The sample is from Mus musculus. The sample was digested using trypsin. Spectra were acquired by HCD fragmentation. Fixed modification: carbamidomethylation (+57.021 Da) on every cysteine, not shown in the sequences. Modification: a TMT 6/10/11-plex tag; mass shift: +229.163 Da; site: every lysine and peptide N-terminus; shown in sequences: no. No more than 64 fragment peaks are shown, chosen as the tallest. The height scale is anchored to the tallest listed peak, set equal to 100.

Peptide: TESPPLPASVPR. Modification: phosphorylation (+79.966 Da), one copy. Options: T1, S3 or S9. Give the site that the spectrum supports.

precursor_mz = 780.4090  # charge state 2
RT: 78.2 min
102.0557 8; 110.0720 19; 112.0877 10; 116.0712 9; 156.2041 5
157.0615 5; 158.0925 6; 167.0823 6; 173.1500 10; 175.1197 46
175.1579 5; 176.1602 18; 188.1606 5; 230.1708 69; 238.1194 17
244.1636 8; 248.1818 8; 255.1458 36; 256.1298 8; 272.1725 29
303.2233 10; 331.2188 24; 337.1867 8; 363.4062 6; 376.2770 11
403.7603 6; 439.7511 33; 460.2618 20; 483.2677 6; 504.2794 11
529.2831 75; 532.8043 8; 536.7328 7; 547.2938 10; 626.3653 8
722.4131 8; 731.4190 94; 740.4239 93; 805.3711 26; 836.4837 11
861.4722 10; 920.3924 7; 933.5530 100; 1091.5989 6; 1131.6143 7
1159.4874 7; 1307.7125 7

It is S3, and not T1, that fits b1 at 331.2188 and b2 at 460.2618. y6 at 626.3653 and y9 at 933.5530 can be matched with the modification on S3, but not with it on S9. With the modification at S3, the peptide reads TES(+79.97)PPLPASVPR.

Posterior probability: 99%
Fragment ions: 102.06 E immonium, 112.09 R-NH3 immonium, 158.09 y1-NH3, 175.12 y1, 230.17 intact tag, 238.12 internal PAS-H2O, 255.15 y2-NH3, 256.13 internal PAS, 272.17 y2, 303.22 a1, 331.22 b1, 460.26 b2, 529.28 b3-H3PO4, 626.37 y6, 731.42 precursor-H3PO4²⁺, 933.55 y9, 1091.60 b9-H3PO4, 1131.61 y11-H3PO4